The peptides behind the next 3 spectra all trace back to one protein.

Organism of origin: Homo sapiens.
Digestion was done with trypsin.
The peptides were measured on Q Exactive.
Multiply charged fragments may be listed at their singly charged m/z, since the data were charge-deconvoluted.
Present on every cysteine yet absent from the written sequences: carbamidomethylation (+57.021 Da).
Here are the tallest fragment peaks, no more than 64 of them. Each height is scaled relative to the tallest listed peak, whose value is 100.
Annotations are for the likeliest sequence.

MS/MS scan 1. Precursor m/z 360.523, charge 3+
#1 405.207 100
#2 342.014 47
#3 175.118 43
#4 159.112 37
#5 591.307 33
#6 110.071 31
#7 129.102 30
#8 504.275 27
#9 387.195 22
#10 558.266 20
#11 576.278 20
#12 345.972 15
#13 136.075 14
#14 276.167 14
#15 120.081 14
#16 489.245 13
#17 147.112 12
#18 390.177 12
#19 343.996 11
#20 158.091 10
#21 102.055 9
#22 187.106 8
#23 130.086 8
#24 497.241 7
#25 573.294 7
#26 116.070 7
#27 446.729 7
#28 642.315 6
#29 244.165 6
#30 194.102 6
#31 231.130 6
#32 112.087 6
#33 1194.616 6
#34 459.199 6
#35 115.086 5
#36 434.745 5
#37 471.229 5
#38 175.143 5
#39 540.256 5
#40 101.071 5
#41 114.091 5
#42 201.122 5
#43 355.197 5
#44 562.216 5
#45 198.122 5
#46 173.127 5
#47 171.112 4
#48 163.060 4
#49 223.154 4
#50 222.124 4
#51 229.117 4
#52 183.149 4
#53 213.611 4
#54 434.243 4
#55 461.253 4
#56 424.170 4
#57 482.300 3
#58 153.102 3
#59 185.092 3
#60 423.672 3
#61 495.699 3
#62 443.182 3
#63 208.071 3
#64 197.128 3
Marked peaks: imm E = 102.06; imm R-NH3 = 112.09; y1-NH3 = 158.09; int VS-CO = 159.11; int TV-CO = 173.13; y1 = 175.12; int VS = 187.11; y3-H2O++ = 194.10; int TV = 201.12; int VE = 229.12; y2 = 276.17; y3-H2O = 387.20; b3 = 390.18; y3 = 405.21; a4 = 461.25; b4 = 489.25; y4 = 504.28; b5-H2O = 558.27; y5-H2O = 573.29; b5 = 576.28; y5 = 591.31
Assignment: KCTVSVETR (confident)

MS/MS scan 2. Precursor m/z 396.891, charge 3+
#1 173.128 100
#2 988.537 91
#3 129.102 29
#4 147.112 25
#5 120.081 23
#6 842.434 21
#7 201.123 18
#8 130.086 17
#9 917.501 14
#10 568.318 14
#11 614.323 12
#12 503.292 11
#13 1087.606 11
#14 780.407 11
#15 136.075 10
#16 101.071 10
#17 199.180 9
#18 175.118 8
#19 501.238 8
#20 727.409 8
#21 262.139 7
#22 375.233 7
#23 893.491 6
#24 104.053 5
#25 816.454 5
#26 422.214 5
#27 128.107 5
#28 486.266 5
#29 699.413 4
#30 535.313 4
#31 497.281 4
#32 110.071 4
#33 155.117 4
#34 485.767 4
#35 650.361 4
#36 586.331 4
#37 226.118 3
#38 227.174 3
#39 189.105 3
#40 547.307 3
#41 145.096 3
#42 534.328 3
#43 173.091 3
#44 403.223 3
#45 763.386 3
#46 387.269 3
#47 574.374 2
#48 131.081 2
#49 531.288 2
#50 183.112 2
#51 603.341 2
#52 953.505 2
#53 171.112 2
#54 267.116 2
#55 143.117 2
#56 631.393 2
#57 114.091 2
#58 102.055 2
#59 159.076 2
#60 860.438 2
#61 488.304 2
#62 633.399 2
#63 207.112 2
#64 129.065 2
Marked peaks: y1-H2O = 129.10; y1-NH3 = 130.09; int TG-CO = 131.08; int VA-CO = 143.12; int AT-CO = 145.10; y1 = 147.11; int TG = 159.08; int VA = 171.11; int AT = 173.09; a2 = 173.13; b2-H2O = 183.11; int II-CO = 199.18; b2 = 201.12; int II = 227.17; y2 = 262.14; y9-H2O++ = 485.77; y4 = 488.30; b6-H2O = 568.32; b6 = 586.33; y7 = 816.45; y8 = 917.50; y9 = 988.54; y10 = 1087.61
Assignment: TVATGRDIIDK (confident)

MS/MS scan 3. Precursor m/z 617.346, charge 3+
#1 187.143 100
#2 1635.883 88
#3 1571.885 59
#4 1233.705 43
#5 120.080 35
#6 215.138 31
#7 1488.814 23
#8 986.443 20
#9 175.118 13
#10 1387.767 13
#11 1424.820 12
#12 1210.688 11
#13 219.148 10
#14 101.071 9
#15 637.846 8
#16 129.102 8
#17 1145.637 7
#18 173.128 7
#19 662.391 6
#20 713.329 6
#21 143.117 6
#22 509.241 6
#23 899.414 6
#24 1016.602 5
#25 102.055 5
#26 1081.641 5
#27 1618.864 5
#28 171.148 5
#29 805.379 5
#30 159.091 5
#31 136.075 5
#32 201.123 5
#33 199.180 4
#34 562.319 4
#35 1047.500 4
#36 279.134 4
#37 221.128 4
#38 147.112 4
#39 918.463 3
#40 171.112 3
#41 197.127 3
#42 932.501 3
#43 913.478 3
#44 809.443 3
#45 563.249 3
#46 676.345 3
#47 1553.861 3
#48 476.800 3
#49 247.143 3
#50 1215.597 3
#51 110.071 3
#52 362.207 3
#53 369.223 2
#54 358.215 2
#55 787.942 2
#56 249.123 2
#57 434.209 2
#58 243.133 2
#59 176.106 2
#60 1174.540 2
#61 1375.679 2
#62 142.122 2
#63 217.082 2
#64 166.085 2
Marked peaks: imm Q = 101.07; imm E = 102.06; imm F = 120.08; y1 = 175.12; a2 = 187.14; b2-H2O = 197.13; b2 = 215.14; int FT-CO = 221.13; int LE = 243.13; int FT = 249.12; b3 = 362.21; y10++ = 637.85; y13-H2O++ = 809.44; y8 = 1016.60; y9-CH4SO = 1081.64; y9 = 1145.64; y10-CH4SO = 1210.69; y11 = 1387.77; y12-CH4SO = 1424.82; y12 = 1488.81; y13-CH4SO = 1571.89; y13-NH3 = 1618.86; y13 = 1635.88
Assignment: TLFTLEELRAQM[Oxidation]LIR (confident)

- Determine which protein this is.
  Unconventional myosin-Id (MYO1D, O94832).

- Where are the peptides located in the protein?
  TVATGRDIIDK (319-329), TLFTLEELRAQMLIR (686-700), KCTVSVETR (976-984).

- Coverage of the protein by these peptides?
  Coverage: 35 of 1006 residues, 3%.